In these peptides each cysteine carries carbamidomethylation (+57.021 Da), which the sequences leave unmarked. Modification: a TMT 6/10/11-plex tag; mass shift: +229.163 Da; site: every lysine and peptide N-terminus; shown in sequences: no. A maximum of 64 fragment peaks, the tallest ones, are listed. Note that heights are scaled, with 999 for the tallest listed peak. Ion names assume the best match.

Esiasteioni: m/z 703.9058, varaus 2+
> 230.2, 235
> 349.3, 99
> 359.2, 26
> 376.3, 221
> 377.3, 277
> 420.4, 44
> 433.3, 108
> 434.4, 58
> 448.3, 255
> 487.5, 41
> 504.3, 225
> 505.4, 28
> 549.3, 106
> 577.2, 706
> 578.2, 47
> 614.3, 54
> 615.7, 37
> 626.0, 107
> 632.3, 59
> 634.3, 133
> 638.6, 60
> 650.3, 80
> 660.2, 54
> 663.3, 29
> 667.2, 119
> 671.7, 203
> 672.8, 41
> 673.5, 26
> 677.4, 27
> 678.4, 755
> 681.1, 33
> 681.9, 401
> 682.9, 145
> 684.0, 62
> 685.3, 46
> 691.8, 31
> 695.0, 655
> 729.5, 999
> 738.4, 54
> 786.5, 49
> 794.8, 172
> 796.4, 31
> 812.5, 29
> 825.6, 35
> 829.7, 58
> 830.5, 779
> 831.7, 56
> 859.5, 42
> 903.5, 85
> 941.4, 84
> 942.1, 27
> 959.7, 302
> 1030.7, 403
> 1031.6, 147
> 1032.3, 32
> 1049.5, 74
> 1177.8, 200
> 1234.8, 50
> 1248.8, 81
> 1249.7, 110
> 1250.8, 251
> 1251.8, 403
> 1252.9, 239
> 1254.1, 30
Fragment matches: 349.3 (a1); 359.2 (y1-NH3); 376.3 (y1); 377.3 (b1); 420.4 (a2); 448.3 (b2); 504.3 (y2); 505.4 (y2 iso1); 549.3 (a3); 577.2 (b3); 578.2 (b3 iso1); 632.3 (y3); 678.4 (b4); 695.0 (p-H2O²⁺); 729.5 (y4); 812.5 (y5-H2O); 830.5 (y5); 831.7 (y5 iso1); 903.5 (b6); 959.7 (y6); 1030.7 (y7)
Likeliest peptide: FAETPQQK [firm]
Calculated mass: 1405.7971 Da
Mass error: -0.0 ppm
Explained intensity: 59%
Bond coverage: 7 of 7
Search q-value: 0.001
Source protein: CRE-EXC-7 protein (PAPYR_4709, A0ABQ8UJL3)
Residues: 190-197
Protein's organism: Paratrimastix pyriformis
Measured neutral mass: 1405.797 Da
Order not fixed by the main ion series: none

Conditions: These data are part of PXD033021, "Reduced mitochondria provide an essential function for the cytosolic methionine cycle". The sample under study is from Paratrimastix pyriformis. The sample: material: cells; tmt channels: differential centrifugation subcellular fractions (LOPIT). The proteins had been digested by trypsin. Spectra were recorded on Orbitrap Fusion using CID fragmentation. Low-resolution MS/MS; allow 0.5 m/z on fragment masses.